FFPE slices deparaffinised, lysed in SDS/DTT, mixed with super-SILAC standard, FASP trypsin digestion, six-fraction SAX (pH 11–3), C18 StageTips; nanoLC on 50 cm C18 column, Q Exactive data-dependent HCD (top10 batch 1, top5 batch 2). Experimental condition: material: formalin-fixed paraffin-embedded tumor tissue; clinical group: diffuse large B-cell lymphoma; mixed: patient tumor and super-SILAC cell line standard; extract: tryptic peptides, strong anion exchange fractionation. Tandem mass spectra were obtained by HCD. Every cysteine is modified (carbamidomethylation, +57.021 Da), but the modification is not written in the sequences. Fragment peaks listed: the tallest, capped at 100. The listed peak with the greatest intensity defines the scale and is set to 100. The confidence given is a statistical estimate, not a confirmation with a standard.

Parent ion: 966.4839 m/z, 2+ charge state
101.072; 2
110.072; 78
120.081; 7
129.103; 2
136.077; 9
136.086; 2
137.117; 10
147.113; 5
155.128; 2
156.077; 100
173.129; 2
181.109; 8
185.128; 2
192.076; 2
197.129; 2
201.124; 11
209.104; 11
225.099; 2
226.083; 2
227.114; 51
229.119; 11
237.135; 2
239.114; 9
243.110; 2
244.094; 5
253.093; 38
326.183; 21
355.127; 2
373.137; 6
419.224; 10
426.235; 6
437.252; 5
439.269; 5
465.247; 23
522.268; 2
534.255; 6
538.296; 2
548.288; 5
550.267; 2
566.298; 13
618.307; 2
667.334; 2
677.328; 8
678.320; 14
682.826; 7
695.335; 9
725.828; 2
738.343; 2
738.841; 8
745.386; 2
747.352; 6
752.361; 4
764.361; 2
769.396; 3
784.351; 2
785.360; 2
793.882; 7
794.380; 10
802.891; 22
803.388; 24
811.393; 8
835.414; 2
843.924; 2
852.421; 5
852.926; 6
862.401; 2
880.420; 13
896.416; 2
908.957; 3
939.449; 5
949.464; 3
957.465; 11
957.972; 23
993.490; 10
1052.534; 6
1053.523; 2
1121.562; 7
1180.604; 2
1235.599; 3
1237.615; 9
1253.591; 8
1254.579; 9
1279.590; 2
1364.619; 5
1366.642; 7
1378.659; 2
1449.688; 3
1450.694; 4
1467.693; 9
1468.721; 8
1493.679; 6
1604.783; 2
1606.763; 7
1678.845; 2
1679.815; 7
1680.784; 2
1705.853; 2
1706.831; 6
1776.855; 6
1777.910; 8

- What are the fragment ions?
  156.08 (y_1 +H), 227.11 (y_2 +A), 326.18 (y_3 +V), 439.27 (y_4 +I), 811.39 (y_7 +NEE), 939.45 (y_8 +Q), 1052.53 (y_9 +L), 1180.60 (y_10 +Q), 1237.62 (y_11 +G), 1366.64 (y_12 +E), 1467.69 (y_13 +T), 1604.78 (y_14 +H), 802.89 (y_14++), 852.42 (y_15++ +V), 908.96 (y_16++ +L), 229.12 (b_2 +DL), 465.25 (b_4 +VH), 566.30 (b_5 +T), 695.34 (b_6 +E), 752.36 (b_7 +G), 880.42 (b_8 +Q), 993.49 (b_9 +L), 1121.56 (b_10 +Q), 1235.60 (b_11 +N), 618.31 (b_11++), 1364.62 (b_12 +E), 682.83 (b_12++), 1493.68 (b_13 +E), 747.35 (b_13++), 1606.76 (b_14 +I), 1705.85 (b_15 +V), 1776.86 (b_16 +A), 209.10 (y_2-H2O), 794.38 (y_7-NH3), 1449.69 (y_13-H2O), 1450.69 (y_13-NH3), 793.88 (y_14-H2O++), 843.92 (y_15-NH3++), 548.29 (b_5-H2O), 677.33 (b_6-H2O), 862.40 (b_8-H2O), 738.34 (b_13-H2O++), 738.84 (b_13-NH3++), 201.12 (a_2), 437.25 (a_4), 538.30 (a_5), 957.47 (parent-H2O++), 957.97 (parent-NH3++), 226.08 (internal NE-H2O), 237.14 (internal VH), 239.11 (internal HT), 243.11 (internal QN), 244.09 (internal NE), 355.13 (internal NEE-H2O), 373.14 (internal NEE), 101.07 (imm. Q), 110.07 (imm. H), 803.39 (y_14++ isotope), 852.93 (y_15++ isotope)

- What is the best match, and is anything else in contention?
  DLVHTEGQLQNEEIVAH
Match probability: 99%
Likely co-fragmented peptide: HDPSLQPWSVSYDGGSAK [z=2] - 147.11 (y_1), 253.09 (b_2), 419.22 (y_5), 534.26 (y_6), 678.32 (b_6), 784.35 (y_8)